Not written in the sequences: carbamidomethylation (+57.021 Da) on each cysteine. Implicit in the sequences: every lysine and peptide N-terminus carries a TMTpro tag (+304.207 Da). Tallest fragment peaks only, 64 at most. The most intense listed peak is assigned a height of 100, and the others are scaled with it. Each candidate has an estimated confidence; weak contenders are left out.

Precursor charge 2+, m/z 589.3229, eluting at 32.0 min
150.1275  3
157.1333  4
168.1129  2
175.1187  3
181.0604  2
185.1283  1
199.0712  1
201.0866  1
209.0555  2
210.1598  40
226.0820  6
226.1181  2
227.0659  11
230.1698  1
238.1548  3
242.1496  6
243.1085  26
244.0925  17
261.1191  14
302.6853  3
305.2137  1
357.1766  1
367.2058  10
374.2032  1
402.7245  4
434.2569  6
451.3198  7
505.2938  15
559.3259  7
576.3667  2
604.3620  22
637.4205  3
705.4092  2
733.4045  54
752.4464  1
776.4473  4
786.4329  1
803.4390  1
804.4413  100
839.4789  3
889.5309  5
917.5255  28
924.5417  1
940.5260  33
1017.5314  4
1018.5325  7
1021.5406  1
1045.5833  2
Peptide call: EAVEAIQN 99%
PTMs: only the fixed ones | Formula: C44[13C]7H85N11[15N]2O18 | Theoretical neutral mass: 1176.6311 Da | Precursor mass error: +0.1 ppm | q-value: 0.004 | Protein match: Cullin-4B (Cul4b, A2A432) | Location: 279-286 | Species: Mus musculus | Measured neutral mass: 1176.631 Da | Peptide ends: one end was not made by the enzyme
What each peak is:
150.1275  3 (none)
157.1333  4 (AI-CO internal)
168.1129  2 (none)
175.1187  3 (none)
181.0604  2 (none)
185.1283  1 (AI internal)
199.0712  1 (none)
201.0866  1 (EA internal)
209.0555  2 (none)
210.1598  40 (none)
226.0820  6 (none)
226.1181  2 (none)
227.0659  11 (none)
230.1698  1 (none)
238.1548  3 (none)
242.1496  6 (IQ internal)
243.1085  26 (y2-H2O)
244.0925  17 (y2-NH3)
261.1191  14 (y2)
302.6853  3 (none)
305.2137  1 (intact tag)
357.1766  1 (y3-NH3)
367.2058  10 (none)
374.2032  1 (y3)
402.7245  4 (none)
434.2569  6 (b1)
451.3198  7 (none)
505.2938  15 (b2)
559.3259  7 (none)
576.3667  2 (a3)
604.3620  22 (b3)
637.4205  3 (none)
705.4092  2 (a4)
733.4045  54 (b4)
752.4464  1 (none)
776.4473  4 (a5)
786.4329  1 (b5-H2O)
803.4390  1 (none)
804.4413  100 (b5)
839.4789  3 (none)
889.5309  5 (a6)
917.5255  28 (b6)
924.5417  1 (none)
940.5260  33 (none)
1017.5314  4 (none)
1018.5325  7 (none)
1021.5406  1 (none)
1045.5833  2 (b7)

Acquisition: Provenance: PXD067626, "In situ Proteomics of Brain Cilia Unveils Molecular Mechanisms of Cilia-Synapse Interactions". Sample: Mus musculus. The sample: extract: streptavidin-enriched biotinylated proteins; fraction: fraction 1. Protein cleavage by trypsin. Frag. method: HCD.